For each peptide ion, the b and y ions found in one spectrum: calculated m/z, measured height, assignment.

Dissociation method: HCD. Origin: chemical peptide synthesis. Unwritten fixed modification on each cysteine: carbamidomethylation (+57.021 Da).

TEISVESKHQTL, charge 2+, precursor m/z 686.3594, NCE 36
[132.102, 50] "y1"
[231.098, 999] "b2"
[233.150, 40] "y2"
[344.182, 100] "b3"
[361.208, 30] "y3"
[431.214, 50] "b4"
[498.267, 270] "y4"
[514.772, 60] "y9^2"
[626.362, 50] "y5"
[713.394, 110] "y6"
[842.437, 120] "y7"
[941.505, 90] "y8"
[1011.511, 60] "b9"
[1028.537, 220] "y9"
[1141.621, 70] "y10"

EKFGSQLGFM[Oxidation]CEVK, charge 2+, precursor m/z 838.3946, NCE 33
[147.113, 306] "y1"
[246.181, 360] "y2"
[258.145, 280] "b2"
[375.224, 67] "y3"
[405.213, 639] "b3"
[462.235, 120] "b4"
[535.254, 306] "y4"
[549.267, 67] "b5"
[677.325, 93] "b6"
[682.290, 226] "y5"
[709.826, 27] "y12^2"
[765.342, 186] "b13^2"
[773.873, 186] "y13^2"
[790.409, 120] "b7"
[847.431, 40] "b8"
[886.380, 999] "y7"
[994.499, 67] "b9"
[999.464, 426] "y8"
[1127.522, 107] "y9"
[1141.535, 27] "b10"
[1214.554, 186] "y10"
[1271.576, 453] "y11"
[1418.644, 493] "y12"
[1430.608, 67] "b12"

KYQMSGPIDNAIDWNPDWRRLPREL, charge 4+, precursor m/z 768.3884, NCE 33
[132.102, 38] "y1"
[292.166, 283] "b2"
[375.893, 302] "y8^3"
[396.689, 132] "b7^2"
[417.246, 57] "y3"
[420.224, 302] "b3"
[446.586, 75] "y10^3"
[470.296, 38] "y7^2"
[484.600, 38] "y11^3"
[510.745, 57] "b9^2"
[514.298, 132] "y4"
[546.627, 604] "y12^3"
[551.265, 207] "b4"
[563.336, 999] "y8^2"
[567.766, 75] "b10^2"
[584.969, 113] "y13^3"
[603.285, 321] "b11^2"
[622.664, 189] "y14^3"
[627.382, 75] "y5"
[638.297, 132] "b5"
[646.343, 151] "y15^3"
[669.375, 302] "y10^2"
[684.357, 396] "y16^3"
[695.318, 867] "b6"
[722.699, 207] "y17^3"
[726.397, 207] "y11^2"
[792.371, 75] "b7"
[792.745, 226] "y19^3"
[811.752, 264] "y20^3"
[819.437, 999] "y12^2"
[840.763, 509] "y21^3"
[876.950, 792] "y13^2"
[884.443, 396] "y22^3"
[885.436, 151] "b22^3"
[905.455, 170] "b8"
[927.129, 94] "y23^3"
[933.492, 471] "y14^2"
[969.011, 189] "y15^2"
[981.484, 189] "y24^3"
[1020.482, 226] "b9"
[1026.032, 264] "y16^2"
[1083.546, 207] "y17^2"
[1205.562, 75] "b11"
[1260.641, 57] "y21^2"

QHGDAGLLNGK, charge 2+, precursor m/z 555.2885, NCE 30
[147.113, 240] "y1"
[204.134, 400] "y2"
[266.125, 160] "b2"
[318.177, 440] "y3"
[323.146, 20] "b3"
[431.261, 240] "y4"
[491.259, 500] "y10^2"
[544.345, 70] "y5"
[601.367, 270] "y6"
[672.404, 350] "y7"
[679.316, 60] "b7"
[787.431, 130] "y8"
[792.400, 90] "b8"
[844.452, 999] "y9"
[963.464, 70] "b10"

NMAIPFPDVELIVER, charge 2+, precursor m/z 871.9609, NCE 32
[175.119, 20] "y1"
[246.091, 569] "b2"
[317.128, 629] "b3"
[403.230, 10] "y3"
[430.212, 30] "b4"
[516.314, 10] "y4"
[535.298, 50] "y9^2"
[608.832, 20] "y10^2"
[629.398, 30] "y5"
[657.359, 10] "y11^2"
[713.901, 10] "y12^2"
[758.441, 20] "y6"
[857.509, 100] "y7"
[972.536, 10] "y8"
[1069.589, 150] "y9"
[1216.657, 30] "y10"
[1313.710, 999] "y11"
[1426.794, 40] "y12"
[1497.831, 20] "y13"

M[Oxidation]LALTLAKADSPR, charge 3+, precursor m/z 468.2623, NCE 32
[175.119, 200] "y1"
[261.127, 170] "b2"
[272.172, 90] "y2"
[332.164, 150] "b3"
[337.185, 180] "y6^2"
[359.204, 539] "y3"
[372.704, 180] "y7^2"
[429.246, 230] "y8^2"
[445.248, 20] "b4"
[474.231, 380] "y4"
[479.769, 430] "y9^2"
[536.311, 290] "y10^2"
[545.268, 999] "y5"
[571.830, 509] "y11^2"
[628.372, 100] "y12^2"
[673.363, 460] "y6"
[744.400, 539] "y7"
[857.484, 170] "y8"
[958.532, 170] "y9"

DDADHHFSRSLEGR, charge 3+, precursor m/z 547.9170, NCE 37
[175.119, 140] "y1"
[181.095, 30] "y3^2"
[231.061, 310] "b2"
[232.140, 310] "y2"
[302.098, 40] "b3"
[359.204, 30] "y6^2"
[361.183, 60] "y3"
[402.720, 130] "y7^2"
[474.267, 50] "y4"
[476.254, 549] "y8^2"
[544.783, 999] "y9^2"
[554.184, 70] "b5"
[561.299, 150] "y5"
[613.313, 579] "y10^2"
[670.826, 190] "y11^2"
[691.243, 30] "b6"
[705.805, 10] "b12^2"
[706.345, 120] "y12^2"
[763.858, 20] "y13^2"
[951.501, 10] "y8"

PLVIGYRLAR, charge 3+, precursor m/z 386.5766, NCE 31
[175.119, 130] "y1"
[211.144, 120] "b2"
[246.156, 20] "y2"
[310.213, 20] "b3"
[359.240, 40] "y3"
[368.217, 70] "y6^2"
[424.759, 270] "y7^2"
[474.293, 999] "y8^2"
[530.835, 959] "y9^2"
[735.426, 20] "y6"
[848.510, 10] "y7"

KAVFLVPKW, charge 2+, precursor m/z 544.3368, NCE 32
[200.139, 90] "b2"
[205.097, 260] "y1"
[299.208, 190] "b3"
[333.192, 190] "y2"
[430.245, 999] "y3"
[446.276, 90] "b4"
[529.313, 140] "y4"
[559.360, 310] "b5"
[642.397, 80] "y5"
[658.429, 699] "b6"
[755.481, 50] "b7"
[789.466, 120] "y6"
[888.534, 100] "y7"
[959.571, 90] "y8"

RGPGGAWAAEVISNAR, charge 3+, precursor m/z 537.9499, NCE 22
[175.119, 20] "y1"
[246.156, 50] "y2"
[280.661, 90] "y5^2"
[330.195, 90] "y6^2"
[341.675, 110] "b7^2"
[360.199, 190] "y3"
[377.193, 410] "b8^2"
[394.717, 40] "y7^2"
[412.712, 360] "b9^2"
[430.235, 60] "y8^2"
[447.231, 719] "y4"
[465.754, 20] "y9^2"
[477.233, 719] "b10^2"
[496.263, 100] "b6"
[526.767, 549] "b11^2"
[558.793, 20] "y10^2"
[560.315, 999] "y5"
[583.309, 130] "b12^2"
[626.825, 90] "b13^2"
[659.383, 460] "y6"
[682.342, 180] "b7"
[719.365, 20] "b15^2"
[753.379, 330] "b8"
[788.426, 310] "y7"
[824.416, 210] "b9"
[859.463, 180] "y8"
[930.500, 30] "y9"
[953.459, 420] "b10"
[1052.527, 150] "b11"